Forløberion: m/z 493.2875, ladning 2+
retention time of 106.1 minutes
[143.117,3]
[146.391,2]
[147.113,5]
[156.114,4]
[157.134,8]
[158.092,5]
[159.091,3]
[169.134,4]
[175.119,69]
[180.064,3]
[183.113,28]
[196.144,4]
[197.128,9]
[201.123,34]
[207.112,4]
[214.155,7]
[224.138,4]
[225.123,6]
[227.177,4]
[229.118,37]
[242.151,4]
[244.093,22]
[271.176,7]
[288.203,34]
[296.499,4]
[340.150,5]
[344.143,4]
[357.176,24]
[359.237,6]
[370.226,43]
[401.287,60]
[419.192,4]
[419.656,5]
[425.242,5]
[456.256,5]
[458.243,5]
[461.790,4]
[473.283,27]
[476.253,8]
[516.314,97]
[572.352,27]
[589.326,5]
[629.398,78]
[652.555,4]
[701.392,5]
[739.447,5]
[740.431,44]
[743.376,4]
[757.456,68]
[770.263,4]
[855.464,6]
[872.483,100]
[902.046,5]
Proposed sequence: EVQDLIIR
Confidence in the match: likely, 70%
Close rivals: EVQLDIIR, unlikely, 25%
The order of two neighbouring residues is in doubt.
Peak identities for the first candidate: 175.119 [y1] | 288.203 [y2] | 401.287 [y3] | 629.398 [y5] | 757.456 [y6] | 229.118 [b2] | 357.176 [b3] | 158.092 [y1-NH3] | 271.176 [y2-NH3] | 739.447 [y6-H2O] | 740.431 [y6-NH3] | 370.226 [y6-H2O^2] | 340.150 [b3-NH3] | 201.123 [a2] | 227.177 [internal LI] | 244.093 [internal QD]

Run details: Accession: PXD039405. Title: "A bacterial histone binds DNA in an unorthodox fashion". Sample conditions: organism: Bdellovibrio bacteriovorus; material: cells; extract: whole cell extract; method: Q Exactive, HCD, 120 min gradient. Digested with trypsin. The fragments were produced by HCD.